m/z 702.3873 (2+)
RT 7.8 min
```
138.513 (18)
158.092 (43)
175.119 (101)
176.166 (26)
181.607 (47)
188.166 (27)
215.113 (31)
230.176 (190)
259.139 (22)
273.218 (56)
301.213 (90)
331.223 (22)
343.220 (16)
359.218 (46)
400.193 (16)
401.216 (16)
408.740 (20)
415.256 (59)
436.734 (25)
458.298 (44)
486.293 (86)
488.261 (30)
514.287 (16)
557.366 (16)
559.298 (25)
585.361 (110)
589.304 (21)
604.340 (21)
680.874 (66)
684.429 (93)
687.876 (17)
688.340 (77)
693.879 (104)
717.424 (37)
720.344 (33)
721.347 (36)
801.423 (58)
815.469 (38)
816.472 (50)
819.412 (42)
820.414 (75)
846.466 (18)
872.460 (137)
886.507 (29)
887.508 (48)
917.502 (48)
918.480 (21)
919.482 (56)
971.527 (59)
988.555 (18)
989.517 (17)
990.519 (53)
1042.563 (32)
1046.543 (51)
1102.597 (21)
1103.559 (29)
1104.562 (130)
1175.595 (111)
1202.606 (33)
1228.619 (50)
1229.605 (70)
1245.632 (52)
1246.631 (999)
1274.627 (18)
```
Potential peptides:
#1 [TMT6plex]-ANAVVMATGGAGR | high
Modified residues: a TMT 6/10/11-plex tag on the N-terminus
Molecular formula: C55[13C]4H103N18[15N]O18S
Matched intensity: 26%
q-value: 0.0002
Precursor neutral mass: 1402.760 Da
Explained peaks:
```
138.513 (18) unknown
158.092 (43) y1-NH3
175.119 (101) y1
176.166 (26) unknown
181.607 (47) unknown
188.166 (27) unknown
215.113 (31) y2-NH3
230.176 (190) unknown
259.139 (22) unknown
273.218 (56) unknown
301.213 (90) b1
331.223 (22) unknown
343.220 (16) unknown
359.218 (46) unknown
400.193 (16) y5-NH3
401.216 (16) unknown
408.740 (20) unknown
415.256 (59) b2
436.734 (25) unknown
458.298 (44) a3
486.293 (86) b3
488.261 (30) unknown
514.287 (16) unknown
557.366 (16) unknown
559.298 (25) unknown
585.361 (110) b4
589.304 (21) y7
604.340 (21) unknown
680.874 (66) unknown
684.429 (93) b5
687.876 (17) unknown
688.340 (77) unknown
693.879 (104) precursor-NH3^2
717.424 (37) unknown
720.344 (33) y8
721.347 (36) unknown
801.423 (58) unknown
815.469 (38) b6
816.472 (50) unknown
819.412 (42) y9
820.414 (75) unknown
846.466 (18) unknown
872.460 (137) unknown
886.507 (29) b7
887.508 (48) unknown
917.502 (48) unknown
918.480 (21) y10
919.482 (56) unknown
971.527 (59) y11-H2O
988.555 (18) unknown
989.517 (17) y11
990.519 (53) unknown
1042.563 (32) unknown
1046.543 (51) unknown
1102.597 (21) unknown
1103.559 (29) y12
1104.562 (130) unknown
1175.595 (111) unknown
1202.606 (33) unknown
1228.619 (50) unknown
1229.605 (70) unknown
1245.632 (52) unknown
1246.631 (999) unknown
1274.627 (18) unknown
```

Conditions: This one is from Escherichia coli. Experimental condition: strain: DH5-alpha; material: cell lysate digest; medium: LB broth. Protease: trypsin. MS instrument: Orbitrap Fusion | fragmentation: HCD.